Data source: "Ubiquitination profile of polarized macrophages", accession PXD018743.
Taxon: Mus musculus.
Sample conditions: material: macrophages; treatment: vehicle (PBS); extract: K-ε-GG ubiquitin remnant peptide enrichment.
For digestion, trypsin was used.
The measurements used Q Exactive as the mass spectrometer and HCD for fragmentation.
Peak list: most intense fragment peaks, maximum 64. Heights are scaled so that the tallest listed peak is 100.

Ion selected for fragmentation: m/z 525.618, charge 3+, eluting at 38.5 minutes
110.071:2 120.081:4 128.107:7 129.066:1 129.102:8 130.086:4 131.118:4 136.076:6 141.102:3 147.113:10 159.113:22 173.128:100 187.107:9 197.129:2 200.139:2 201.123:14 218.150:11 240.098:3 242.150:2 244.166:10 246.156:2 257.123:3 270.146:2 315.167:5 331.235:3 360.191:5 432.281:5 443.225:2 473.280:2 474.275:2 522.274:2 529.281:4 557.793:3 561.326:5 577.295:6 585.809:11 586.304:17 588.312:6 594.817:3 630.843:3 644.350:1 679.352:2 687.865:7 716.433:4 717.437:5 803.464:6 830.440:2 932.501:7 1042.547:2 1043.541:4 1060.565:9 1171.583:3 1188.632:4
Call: SISVQQEK(gg)ETIAK
Probability: 0.99
Elemental formula: C66H115N19O25 | Monoisotopic mass: 1573.8311 Da | Bond coverage: 11 of 12 | Residues whose order the peaks leave open: S1-I2
Peak labels:
y1-H2O	129.102
y1-NH3	130.086
y1	147.113
SV-CO internal	159.113
a2	173.128
SV internal	187.107
y2-H2O	200.139
b2	201.123
y2	218.150
QQ internal	257.123
b3-H2O	270.146
SVQ internal	315.167
y3	331.235
y4	432.281
SVQQ internal	443.225
y8-NH3(2+)	522.274
y5	561.326
y9-H2O(2+)	585.809
y9-NH3(2+)	586.304
y9(2+)	594.817
y10(2+)	644.350
b11(2+)	679.352
y11(2+)	687.865
y6	803.464
y7	932.501
y8-H2O	1042.547
y8-NH3	1043.541
y8	1060.565
y9-NH3	1171.583
y9	1188.632